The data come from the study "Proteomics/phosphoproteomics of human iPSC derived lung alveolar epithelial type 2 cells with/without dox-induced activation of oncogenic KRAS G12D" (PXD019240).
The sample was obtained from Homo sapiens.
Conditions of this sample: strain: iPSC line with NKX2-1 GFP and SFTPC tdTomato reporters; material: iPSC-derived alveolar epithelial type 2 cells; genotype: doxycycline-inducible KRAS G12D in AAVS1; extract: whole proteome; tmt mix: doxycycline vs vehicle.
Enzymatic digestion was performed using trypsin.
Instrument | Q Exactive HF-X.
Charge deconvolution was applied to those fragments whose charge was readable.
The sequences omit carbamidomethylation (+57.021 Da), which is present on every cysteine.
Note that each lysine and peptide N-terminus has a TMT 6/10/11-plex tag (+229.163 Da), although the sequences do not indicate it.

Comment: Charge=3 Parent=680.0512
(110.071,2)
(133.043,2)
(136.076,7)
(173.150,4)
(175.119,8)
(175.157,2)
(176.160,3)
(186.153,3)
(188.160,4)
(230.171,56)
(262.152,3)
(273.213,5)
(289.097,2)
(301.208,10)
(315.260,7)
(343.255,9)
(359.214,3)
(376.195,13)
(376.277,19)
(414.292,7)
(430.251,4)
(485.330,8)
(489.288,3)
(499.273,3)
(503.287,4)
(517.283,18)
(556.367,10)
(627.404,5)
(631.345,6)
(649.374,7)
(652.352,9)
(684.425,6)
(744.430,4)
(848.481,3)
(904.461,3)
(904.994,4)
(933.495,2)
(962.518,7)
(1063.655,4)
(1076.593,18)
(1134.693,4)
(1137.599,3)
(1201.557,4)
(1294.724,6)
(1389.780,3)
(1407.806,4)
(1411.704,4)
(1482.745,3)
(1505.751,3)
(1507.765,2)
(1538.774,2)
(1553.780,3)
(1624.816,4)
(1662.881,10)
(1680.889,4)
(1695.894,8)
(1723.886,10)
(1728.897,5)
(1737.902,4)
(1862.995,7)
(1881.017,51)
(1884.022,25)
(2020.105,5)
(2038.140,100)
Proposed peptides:
#1 LCQLCAGKGTDK: near certain
Modified residues: only the fixed ones | Bond coverage: 8 of 11 | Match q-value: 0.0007 | Neutral mass: 2037.132 Da | Order not shown by the fragments: G7-K8, G9-D11
Fragment annotation: 133.043 immonium C(cam); 230.171 whole tag; 315.260 a1; 343.255 b1; 376.277 y1; 503.287 b2; 631.345 b3; 649.374 y4; 744.430 b4; 904.461 b5; 1063.655 y6; 1134.693 y7; 1294.724 y8; 1389.780 b8; 1407.806 y9; 1662.881 b11; 1695.894 y11; 2038.140 parent